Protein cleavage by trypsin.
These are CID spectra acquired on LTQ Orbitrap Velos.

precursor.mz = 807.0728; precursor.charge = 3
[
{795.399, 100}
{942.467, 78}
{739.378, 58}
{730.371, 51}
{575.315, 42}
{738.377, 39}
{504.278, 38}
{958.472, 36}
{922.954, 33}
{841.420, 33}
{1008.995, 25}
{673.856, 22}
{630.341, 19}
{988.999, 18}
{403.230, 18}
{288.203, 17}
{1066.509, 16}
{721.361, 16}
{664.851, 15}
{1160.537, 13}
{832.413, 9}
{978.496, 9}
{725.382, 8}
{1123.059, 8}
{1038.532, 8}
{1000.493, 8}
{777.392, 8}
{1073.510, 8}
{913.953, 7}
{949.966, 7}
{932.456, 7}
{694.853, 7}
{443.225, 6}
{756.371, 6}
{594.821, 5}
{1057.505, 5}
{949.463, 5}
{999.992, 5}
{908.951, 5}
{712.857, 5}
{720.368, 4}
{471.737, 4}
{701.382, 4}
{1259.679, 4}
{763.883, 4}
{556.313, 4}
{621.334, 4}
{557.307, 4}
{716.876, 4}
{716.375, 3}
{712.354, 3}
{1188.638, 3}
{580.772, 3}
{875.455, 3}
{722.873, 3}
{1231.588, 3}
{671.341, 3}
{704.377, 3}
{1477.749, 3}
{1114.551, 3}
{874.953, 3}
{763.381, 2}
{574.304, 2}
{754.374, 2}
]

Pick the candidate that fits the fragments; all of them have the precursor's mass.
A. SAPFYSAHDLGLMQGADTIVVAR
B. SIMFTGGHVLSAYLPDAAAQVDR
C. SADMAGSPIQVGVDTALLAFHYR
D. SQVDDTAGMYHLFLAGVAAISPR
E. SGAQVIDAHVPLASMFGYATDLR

Choice E (SGAQVIDAHVPLASMFGYATDLR).

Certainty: 0.99
Fragment annotation:
ion	m/z
y2	288.203
y3	403.230
b5	443.225
y8++	471.737
y4	504.278
b6	556.313
y5-H2O	557.307
y5	575.315
y10++	580.772
b12++	594.821
b13-H2O++	621.334
b13++	630.341
b14-H2O++	664.851
b7	671.341
b14++	673.856
y13-H2O++	712.354
y13-H2O++ iso1	712.857
y6-H2O	720.368
y13++	721.361
b15-H2O++	730.371
y6	738.377
b15++	739.378
y7-H2O	777.392
y7	795.399
b17-H2O++	832.413
b17++	841.420
b18-H2O++	913.953
b18++	922.954
y17++	932.456
y8	942.467
b19-H2O++	949.463
b19-NH3++	949.966
b19++	958.472
b10	978.496
y18++	988.999
b20-H2O++	999.992
b20-H2O++ iso1	1000.493
b20++	1008.995
y19++	1038.532
b21-H2O++	1057.505
b21++	1066.509
y9	1073.510
b22++	1123.059
y10	1160.537
b12	1188.638
y11	1231.588
b13	1259.679
b15	1477.749